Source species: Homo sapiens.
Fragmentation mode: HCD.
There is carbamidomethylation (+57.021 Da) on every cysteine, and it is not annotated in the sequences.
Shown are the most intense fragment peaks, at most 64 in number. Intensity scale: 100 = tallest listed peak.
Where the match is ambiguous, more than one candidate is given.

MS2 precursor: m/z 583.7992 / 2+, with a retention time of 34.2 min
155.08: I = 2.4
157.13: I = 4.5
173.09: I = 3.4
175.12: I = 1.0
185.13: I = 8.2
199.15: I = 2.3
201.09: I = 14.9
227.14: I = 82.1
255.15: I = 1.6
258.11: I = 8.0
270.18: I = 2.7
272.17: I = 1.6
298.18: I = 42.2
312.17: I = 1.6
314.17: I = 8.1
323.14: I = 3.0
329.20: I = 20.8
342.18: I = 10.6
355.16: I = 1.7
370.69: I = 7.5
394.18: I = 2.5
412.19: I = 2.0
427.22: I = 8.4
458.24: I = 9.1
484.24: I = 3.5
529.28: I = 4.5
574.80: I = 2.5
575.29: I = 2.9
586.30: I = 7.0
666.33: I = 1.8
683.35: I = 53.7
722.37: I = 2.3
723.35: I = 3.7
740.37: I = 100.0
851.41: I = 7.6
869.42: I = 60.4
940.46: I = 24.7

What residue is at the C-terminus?
Arginine (R)

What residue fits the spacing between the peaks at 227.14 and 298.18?
Observed difference: 71.04. Matching residue: alanine (A). Residue mass: 71.04.

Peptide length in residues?
The peptide has 12 residues.

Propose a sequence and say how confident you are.
1. (+42.01)-ALAEGPGAEGPR [99%]

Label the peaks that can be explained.
int GP (155.08); int LA-CO (157.13); int AE-CO (173.09); y1 (175.12); int LA (185.13); a2 (199.15); int AE (201.09); b2 (227.14); y2-NH3 (255.15); int AEG (258.11); a3 (270.18); y2 (272.17); b3 (298.18); y3-NH3 (312.17); int LAE (314.17); y3 (329.20); y7 2+ (342.18); int AEGP (355.16); y8 2+ (370.69); int PGAEG (412.19); b4 (427.22); y4 (458.24); b5 (484.24); y5 (529.28); prec-H2O 2+ (574.80); prec-H2O 2+ isotope (575.29); y6 (586.30); y7-NH3 (666.33); y7 (683.35); y8-H2O (722.37); y8-NH3 (723.35); y8 (740.37); y9-H2O (851.41); y9 (869.42); y10 (940.46)

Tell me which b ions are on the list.
b2, b3, b4 and b5.

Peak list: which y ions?
y1, y2, y3, y4, y5, y6, y7, y8, y9 and y10.